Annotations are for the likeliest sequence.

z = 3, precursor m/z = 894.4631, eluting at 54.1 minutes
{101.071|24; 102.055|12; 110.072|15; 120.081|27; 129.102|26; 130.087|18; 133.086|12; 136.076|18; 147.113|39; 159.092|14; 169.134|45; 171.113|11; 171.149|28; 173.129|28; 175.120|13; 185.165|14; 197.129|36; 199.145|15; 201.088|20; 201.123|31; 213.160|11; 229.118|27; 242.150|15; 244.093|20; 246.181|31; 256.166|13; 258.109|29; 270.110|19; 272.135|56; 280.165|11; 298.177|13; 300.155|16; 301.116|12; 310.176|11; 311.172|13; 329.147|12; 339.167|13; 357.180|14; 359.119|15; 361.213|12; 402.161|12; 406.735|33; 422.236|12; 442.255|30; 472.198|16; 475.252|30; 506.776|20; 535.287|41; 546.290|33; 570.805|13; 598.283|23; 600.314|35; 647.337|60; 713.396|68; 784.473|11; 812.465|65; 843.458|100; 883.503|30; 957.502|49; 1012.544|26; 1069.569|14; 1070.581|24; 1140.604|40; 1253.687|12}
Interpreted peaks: y8 = 843.458, b6 = 713.396, b7 = 812.465, y6 = 647.337, b2 = 272.135, y9 = 957.502, PV-CO internal = 169.134, b10²⁺ = 535.287, b11 = 1140.604, y1 = 147.113, PV internal = 197.129, b5 = 600.314, y5 = 546.290, b7²⁺ = 406.735, VT internal = 201.123, y2 = 246.181, b8 = 883.503, y4 = 475.252, b8²⁺ = 442.255, AEG internal = 258.109, VT-CO internal = 173.129, LD internal = 229.118, b9 = 1012.544, y1-H2O = 129.102, imm. Q = 101.071, y10 = 1070.581, PVTAND internal = 598.283, b9²⁺ = 506.776, DQ internal = 244.093, AE internal = 201.088, y1-NH3 = 130.087, VAE internal = 300.155, QL internal = 242.150, DDQ internal = 359.119, IV-CO internal = 185.165, b10 = 1069.569, DQL internal = 357.180, PVT internal = 298.177, NPV internal = 311.172, b11²⁺ = 570.805, NDV internal = 329.147, y8²⁺ = 422.236, y3 = 361.213, imm. E = 102.055, AND internal = 301.116, b12 = 1253.687, TAND internal = 402.161, VA internal = 171.113, PVT-H2O internal = 280.165, IV internal = 213.160, a7 = 784.473
Candidates, best first:
#1 RN(deam)NTIIVAEGALDDQLNPVTANDVK, probability 70%
#2 RNN(deam)TIIVAEGALDDQLNPVTANDVK, probability 25%
The site of the modification is ambiguous.
Source protein: ATP-dependent 6-phosphofructokinase subunit alpha (PFK1, P16861)
Measured neutral mass: 2680.367 Da

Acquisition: The sample derives from Saccharomyces cerevisiae. Yeast grown in YPD to OD600 1.0; bead-beater lysis; anti-FLAG or IgG bead pull-down of tagged bait; on-bead reduction, alkylation, trypsin digestion; C18 desalting; nanoLC (PepMap C18, 70 min gradient) on Q Exactive HF, DDA; Proteome Discoverer search with phosphosites. Sample conditions: material: affinity-purified protein complexes from cell lysate; medium: YPD rich medium; time: grown to OD600 1.0; extract: anti-FLAG or IgG bead affinity purification, on-bead trypsin digest. Proteins were subjected to digestion with trypsin. Instrument = Q Exactive HF; fragmentation = HCD.